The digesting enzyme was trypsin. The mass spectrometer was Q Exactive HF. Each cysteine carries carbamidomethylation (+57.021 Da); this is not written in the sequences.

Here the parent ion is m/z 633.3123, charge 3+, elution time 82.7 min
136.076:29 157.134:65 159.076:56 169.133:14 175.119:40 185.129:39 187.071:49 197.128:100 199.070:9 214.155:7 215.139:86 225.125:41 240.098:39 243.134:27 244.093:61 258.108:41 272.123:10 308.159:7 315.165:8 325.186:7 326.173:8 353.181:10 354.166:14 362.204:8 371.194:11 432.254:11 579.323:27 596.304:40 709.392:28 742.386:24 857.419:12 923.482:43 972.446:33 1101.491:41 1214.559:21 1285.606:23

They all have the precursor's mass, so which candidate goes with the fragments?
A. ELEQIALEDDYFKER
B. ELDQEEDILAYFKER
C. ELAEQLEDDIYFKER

Answer A: ELEQIALEDDYFKER.

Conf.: 0.99
Peak assignments: immonium Y = 136.076 | int IA-CO = 157.134 | y1 = 175.119 | int IA = 185.129 | a2 = 215.139 | b2-H2O = 225.125 | int EQ-H2O = 240.098 | b2 = 243.134 | int EQ = 258.108 | int LEQ-H2O = 353.181 | b3-H2O = 354.166 | int LEQ = 371.194 | y3 = 432.254 | y4 = 579.323 | b5-NH3 = 596.304 | y5 = 742.386 | y6 = 857.419 | y7 = 972.446 | y8 = 1101.491 | y9 = 1214.559 | y10 = 1285.606
Probable second peptide in the scan: DAGVDVLSFGGTK (2+, m/z 633.32): b2 = 187.071 | b3 = 244.093 | y4 = 362.204 | y7 = 709.392 | y9 = 923.482